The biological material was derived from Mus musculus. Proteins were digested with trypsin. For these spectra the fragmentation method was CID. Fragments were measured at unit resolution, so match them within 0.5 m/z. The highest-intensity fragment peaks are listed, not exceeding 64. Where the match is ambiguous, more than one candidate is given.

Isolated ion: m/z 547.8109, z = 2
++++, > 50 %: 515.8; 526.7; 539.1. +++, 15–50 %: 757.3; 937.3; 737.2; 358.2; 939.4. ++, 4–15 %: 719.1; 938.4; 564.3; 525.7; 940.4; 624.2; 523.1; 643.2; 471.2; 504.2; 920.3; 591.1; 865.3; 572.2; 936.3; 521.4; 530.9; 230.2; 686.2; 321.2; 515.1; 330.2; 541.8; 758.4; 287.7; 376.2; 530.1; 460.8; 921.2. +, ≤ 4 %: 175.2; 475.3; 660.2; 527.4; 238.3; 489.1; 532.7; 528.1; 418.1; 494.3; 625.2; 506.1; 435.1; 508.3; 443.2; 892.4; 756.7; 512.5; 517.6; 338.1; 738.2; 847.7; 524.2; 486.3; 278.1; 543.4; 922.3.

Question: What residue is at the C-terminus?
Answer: That is arginine (R).

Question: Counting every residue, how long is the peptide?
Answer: It contains 7 residues.

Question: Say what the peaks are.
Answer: 330.2 a1 | 338.1 y2 | 358.2 b1 | 435.1 y3-NH3 | 443.2 a2 | 471.2 b2 | 506.1 y4-NH3 | 523.1 y4 | 524.2 y4 isotope | 539.1 prec-H2O^2+ | 572.2 b3 | 624.2 y5 | 643.2 b4 | 737.2 y6 | 738.2 y6 isotope | 757.3 b5 | 758.4 b5 isotope | 892.4 a6 | 920.3 b6 | 921.2 b6 isotope

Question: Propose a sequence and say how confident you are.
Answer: [+229.1629]-QLTANYR
Chance of being right: 98%